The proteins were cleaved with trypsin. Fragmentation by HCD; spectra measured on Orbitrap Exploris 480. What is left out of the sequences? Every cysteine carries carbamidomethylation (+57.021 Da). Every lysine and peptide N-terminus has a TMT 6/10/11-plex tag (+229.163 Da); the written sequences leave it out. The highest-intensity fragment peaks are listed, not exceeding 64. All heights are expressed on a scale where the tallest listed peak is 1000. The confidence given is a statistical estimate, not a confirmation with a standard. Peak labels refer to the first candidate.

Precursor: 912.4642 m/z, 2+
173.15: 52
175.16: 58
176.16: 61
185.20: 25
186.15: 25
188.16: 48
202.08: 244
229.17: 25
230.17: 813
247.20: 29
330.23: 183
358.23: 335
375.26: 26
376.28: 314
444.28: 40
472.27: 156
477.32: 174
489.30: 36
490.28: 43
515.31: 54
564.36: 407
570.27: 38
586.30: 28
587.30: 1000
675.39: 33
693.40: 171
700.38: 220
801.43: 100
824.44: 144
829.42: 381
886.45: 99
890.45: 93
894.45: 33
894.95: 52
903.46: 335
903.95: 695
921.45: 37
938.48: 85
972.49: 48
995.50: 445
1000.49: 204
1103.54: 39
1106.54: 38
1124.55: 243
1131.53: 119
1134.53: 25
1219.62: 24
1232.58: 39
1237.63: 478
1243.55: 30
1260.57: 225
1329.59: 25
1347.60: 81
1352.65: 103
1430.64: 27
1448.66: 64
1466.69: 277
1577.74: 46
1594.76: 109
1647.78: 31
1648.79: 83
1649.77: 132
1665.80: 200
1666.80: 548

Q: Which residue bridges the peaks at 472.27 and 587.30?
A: They sit 115.03 apart, and that matches aspartate (D) (residue mass 115.03).

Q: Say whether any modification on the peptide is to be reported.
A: Modifications to report: none.

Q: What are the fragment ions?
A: y1+ = 376.28, y2+ = 477.32, y3+ = 564.36, y4+ = 693.40, y5+ = 824.44, y6+ = 938.48, y7+ = 995.50, y8+ = 1124.55, y9+ = 1237.63, y10+ = 1352.65, y11+ = 1466.69, b1+ = 358.23, b2+ = 472.27, b3+ = 587.30, b4+ = 700.38, b5+ = 829.42, b6+ = 886.45, b7+ = 1000.49, b8+ = 1131.53, b9+ = 1260.57, b10+ = 1347.60, b11+ = 1448.66, y4-H2O+ = 675.39, y6-NH3+ = 921.45, y8-H2O+ = 1106.54, y9-H2O+ = 1219.62, b3-NH3+ = 570.27, b9-NH3+ = 1243.55, b10-H2O+ = 1329.59, b11-H2O+ = 1430.64, a1+ = 330.23, a2+ = 444.28, a5+ = 801.43, a7+ = 972.49, a8+ = 1103.54, a9+ = 1232.58, prec-H2O++ = 903.46, prec-NH3++ = 903.95, cleaved tag = 230.17

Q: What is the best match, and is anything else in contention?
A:
- QNDLEGNMESTK (prob. 0.99)

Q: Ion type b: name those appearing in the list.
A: b1, b2, b3, b4, b5, b6, b7, b8, b9, b10 and b11.